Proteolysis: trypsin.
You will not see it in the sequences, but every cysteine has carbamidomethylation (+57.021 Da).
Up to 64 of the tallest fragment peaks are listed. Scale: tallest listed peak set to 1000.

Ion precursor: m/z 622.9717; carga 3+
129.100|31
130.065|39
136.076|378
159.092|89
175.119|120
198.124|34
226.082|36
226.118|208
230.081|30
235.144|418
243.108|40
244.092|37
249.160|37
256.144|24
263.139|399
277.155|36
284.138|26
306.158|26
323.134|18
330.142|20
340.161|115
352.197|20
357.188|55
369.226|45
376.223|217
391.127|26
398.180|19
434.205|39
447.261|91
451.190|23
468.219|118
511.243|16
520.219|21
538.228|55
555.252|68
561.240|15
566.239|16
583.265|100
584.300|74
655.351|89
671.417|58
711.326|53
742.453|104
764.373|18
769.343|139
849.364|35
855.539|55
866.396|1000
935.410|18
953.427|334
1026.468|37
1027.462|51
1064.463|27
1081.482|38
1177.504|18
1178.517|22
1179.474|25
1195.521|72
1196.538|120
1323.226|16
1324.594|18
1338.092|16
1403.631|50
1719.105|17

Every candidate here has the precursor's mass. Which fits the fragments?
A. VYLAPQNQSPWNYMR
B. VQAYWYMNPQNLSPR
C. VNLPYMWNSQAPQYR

A, that is, VYLAPQNQSPWNYMR. Per candidate, the matched b and y ions number 11 for A, 1 for B and 1 for C.

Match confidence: 99%
Fragment ions: 136.076 immonium Y; 159.092 immonium W; 175.119 y1; 198.124 int PQ-CO; 226.118 int PQ; 235.144 a2; 243.108 int QN; 249.160 int YL-CO; 256.144 int PW-CO; 263.139 b2; 277.155 int YL; 284.138 int PW; 306.158 y2; 330.142 int NQS; 340.161 int PQN; 376.223 b3; 398.180 int PWN; 447.261 b4; 468.219 int PQNQ; 555.252 int PQNQS; 566.239 y4-NH3; 583.265 y4; 655.351 b6-NH3; 769.343 y5; 849.364 y6-NH3; 866.396 y6; 935.410 y7-H2O; 953.427 y7; 1064.463 y8-NH3; 1081.482 y8; 1195.521 y9
Likely interfering peptide: DAGM[Oxidation]IAGLNVLR (2+, m/z 623.33): 244.092 b3; 391.127 b4; 671.417 y6; 742.453 y7; 855.539 y8